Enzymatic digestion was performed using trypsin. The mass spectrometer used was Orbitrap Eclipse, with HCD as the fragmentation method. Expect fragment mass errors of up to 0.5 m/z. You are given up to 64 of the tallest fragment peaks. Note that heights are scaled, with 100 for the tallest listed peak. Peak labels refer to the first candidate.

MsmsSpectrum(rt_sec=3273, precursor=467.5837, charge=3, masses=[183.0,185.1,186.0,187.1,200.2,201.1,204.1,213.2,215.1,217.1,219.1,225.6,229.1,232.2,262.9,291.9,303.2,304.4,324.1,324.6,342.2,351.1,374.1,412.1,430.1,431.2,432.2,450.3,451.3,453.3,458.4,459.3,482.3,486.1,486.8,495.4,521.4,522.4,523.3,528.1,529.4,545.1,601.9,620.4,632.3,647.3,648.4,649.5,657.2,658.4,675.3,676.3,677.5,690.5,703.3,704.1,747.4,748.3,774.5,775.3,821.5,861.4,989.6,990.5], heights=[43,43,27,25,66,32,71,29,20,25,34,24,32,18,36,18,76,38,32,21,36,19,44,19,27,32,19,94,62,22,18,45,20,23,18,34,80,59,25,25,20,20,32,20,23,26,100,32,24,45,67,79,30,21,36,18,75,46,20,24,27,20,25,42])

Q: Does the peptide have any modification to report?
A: Yes. On the peptide: carbamidomethylation on C9.

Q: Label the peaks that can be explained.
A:
* 648.4 = y5+
* 747.4 = y6+
* 374.1 = y6++
* 989.6 = y8+
* 495.4 = y8++
* 545.1 = y9++
* 200.2 = b2+
* 412.1 = b4+
* 486.1 = b9++
* 431.2 = y3+ or y7++
* 649.5 = y5+ 13C
* 748.3 = y6+ 13C

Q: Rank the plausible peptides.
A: AQLVEIVGC(cam)HFK - 0.99

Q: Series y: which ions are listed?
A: y5, y6, y8 and y9.

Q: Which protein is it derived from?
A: Histone deacetylase complex subunit SAP30 (Sap30, O88574), residues 176 to 187.

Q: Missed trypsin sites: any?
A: There are none.

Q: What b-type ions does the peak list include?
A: b2, b4 and b9.